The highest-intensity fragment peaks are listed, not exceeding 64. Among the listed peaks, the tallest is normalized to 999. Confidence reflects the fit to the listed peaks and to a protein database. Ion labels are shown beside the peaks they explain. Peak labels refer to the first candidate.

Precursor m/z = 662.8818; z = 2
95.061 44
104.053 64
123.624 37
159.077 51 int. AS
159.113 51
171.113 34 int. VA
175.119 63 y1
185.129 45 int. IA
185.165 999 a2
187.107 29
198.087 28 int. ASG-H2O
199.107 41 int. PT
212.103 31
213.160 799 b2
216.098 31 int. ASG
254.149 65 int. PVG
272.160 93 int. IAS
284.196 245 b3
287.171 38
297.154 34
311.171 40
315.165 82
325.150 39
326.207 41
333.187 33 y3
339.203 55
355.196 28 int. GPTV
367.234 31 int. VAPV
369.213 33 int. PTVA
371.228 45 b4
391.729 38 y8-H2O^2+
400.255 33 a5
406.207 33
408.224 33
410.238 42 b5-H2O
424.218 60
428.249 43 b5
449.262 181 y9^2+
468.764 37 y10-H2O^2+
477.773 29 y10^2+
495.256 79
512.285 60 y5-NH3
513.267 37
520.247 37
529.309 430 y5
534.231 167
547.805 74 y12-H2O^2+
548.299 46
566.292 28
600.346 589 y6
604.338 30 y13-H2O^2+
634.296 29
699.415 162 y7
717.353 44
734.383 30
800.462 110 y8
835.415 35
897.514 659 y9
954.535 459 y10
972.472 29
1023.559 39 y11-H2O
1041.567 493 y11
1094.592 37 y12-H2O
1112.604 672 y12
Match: VIASGPTVAPVGTR (99%)
Modified residues: none
Formula: C58H101N17O18
Calculated mass: 1323.7510 Da
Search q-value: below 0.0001
Taxon: Paracoccus denitrificans
Measured neutral mass: 1323.749 Da

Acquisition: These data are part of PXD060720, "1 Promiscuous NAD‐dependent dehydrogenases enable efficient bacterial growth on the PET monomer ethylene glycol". Sample: Paracoccus denitrificans SD1. Protease for the digest: trypsin. Acquisition: HCD on Orbitrap Exploris 480.